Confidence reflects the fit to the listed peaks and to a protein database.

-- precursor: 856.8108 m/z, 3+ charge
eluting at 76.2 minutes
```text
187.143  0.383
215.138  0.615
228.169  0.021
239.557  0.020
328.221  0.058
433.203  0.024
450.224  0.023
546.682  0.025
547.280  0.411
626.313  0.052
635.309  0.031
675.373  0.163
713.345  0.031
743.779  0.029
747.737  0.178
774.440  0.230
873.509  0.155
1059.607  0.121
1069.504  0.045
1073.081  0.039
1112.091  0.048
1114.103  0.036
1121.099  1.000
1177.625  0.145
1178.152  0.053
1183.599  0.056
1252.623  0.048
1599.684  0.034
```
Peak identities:
y20++ 1121.099
b2+ 215.138
y5+ 547.280
a2+ 187.143
y7+ 774.440
y20+++ 747.737
y6+ 675.373
y8+ 873.509
y10+ 1059.607
b3+ 328.221
y20-H2O++ 1112.091
y4-NH3+ 433.203
y4+ 450.224
int(VK) 228.169
Suggested sequence: TLIPSTFFRDFAISVVVKPSSTR, probability 0.90
Modifications: none
Formula: C119H190N30O33
Monoisotopic mass: 2567.4112 Da
Mass error: -0.2 ppm
Explained intensity: 84%
Cleavages seen: 8 of 22
Observed mass: 2567.411 Da

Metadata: The sample was taken from Homo sapiens. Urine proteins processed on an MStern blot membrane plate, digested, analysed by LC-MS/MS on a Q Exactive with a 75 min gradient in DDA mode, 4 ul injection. Experimental condition: material: urine; method: MStern blot, Q Exactive, 75 min gradient, DDA. Cleaved with trypsin. Acquired with HCD fragmentation.